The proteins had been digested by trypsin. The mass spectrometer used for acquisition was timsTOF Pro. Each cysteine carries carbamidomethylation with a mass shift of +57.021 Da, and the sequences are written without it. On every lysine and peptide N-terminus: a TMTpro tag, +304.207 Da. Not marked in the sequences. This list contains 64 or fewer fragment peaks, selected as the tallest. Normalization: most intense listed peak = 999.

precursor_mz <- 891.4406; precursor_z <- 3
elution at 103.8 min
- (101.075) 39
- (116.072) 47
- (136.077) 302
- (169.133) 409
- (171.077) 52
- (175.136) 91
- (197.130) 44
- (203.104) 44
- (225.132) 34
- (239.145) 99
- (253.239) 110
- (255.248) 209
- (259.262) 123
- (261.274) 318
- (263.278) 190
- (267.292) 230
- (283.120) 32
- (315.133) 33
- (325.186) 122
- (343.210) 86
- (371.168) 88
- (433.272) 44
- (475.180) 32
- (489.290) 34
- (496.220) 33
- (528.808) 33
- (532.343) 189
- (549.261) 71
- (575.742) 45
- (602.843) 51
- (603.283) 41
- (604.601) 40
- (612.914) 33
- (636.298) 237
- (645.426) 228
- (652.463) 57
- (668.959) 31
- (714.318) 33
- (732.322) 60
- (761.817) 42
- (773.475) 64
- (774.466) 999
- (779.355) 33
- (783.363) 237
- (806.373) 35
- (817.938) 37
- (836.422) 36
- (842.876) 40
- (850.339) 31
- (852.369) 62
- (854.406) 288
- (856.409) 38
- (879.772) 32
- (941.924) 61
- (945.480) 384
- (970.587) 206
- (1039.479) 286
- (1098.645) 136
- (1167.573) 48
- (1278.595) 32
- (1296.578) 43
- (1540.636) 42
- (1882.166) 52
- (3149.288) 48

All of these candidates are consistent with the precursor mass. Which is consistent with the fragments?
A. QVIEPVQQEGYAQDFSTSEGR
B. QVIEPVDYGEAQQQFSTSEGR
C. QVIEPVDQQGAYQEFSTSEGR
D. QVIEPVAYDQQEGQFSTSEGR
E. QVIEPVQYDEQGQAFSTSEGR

It is E, QVIEPVQYDEQGQAFSTSEGR. Ion matches (b and y): 9 for A, 9 for B, 8 for C, 8 for D and 12 for E.

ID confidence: 0.99
Peak labels: {"136.077": "imm. Y", "169.133": "int(PV-CO)", "197.130": "int(PV)", "325.186": "int(PVQ)", "433.272": "b_1", "532.343": "b_2", "549.261": "y_5", "636.298": "y_6", "645.426": "b_3", "732.322": "int(PVQYDE)", "774.466": "b_4", "783.363": "y_7", "854.406": "y_8", "970.587": "b_6", "1039.479": "y_10", "1098.645": "b_7", "1296.578": "y_12"}